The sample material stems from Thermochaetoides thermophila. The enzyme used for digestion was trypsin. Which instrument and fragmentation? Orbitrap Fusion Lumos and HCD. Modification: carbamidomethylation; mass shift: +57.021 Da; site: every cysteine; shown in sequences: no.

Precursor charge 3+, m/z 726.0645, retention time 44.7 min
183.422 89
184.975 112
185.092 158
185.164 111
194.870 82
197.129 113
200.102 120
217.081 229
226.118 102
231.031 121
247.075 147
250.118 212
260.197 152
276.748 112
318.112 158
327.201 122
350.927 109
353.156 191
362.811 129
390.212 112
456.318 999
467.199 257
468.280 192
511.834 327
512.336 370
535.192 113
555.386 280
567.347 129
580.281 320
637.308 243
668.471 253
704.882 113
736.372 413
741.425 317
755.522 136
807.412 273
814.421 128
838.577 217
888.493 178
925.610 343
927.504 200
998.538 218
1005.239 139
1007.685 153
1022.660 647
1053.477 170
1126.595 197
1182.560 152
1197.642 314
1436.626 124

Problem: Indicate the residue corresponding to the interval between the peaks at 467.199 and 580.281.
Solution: Gap 113.082: leucine or isoleucine (L/I), residue mass 113.084.

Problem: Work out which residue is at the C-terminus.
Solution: Lysine, written K.

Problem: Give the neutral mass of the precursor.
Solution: Neutral mass = 3 × (m/z − 1.00728) = 2175.172 Da.

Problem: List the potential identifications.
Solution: SQHNIGVAMDTPSGLLVPVIK
How sure: 0.99

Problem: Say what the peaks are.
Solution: int(PS) (185.092), int(VP) (197.129), int(DT) (217.081), int(MD) (247.075), y2 (260.197), int(AMD) (318.112), b3 (353.156), y4 (456.318), b4 (467.199), int(PSGLL) (468.280), y10 2+ (511.834), y10 2+ isotope (512.336), y5 (555.386), int(PSGLLV) (567.347), b5 (580.281), b6 (637.308), y6 (668.471), b7 (736.372), b8 (807.412), y8 (838.577), y9 (925.610), y10 (1022.660), b10 (1053.477)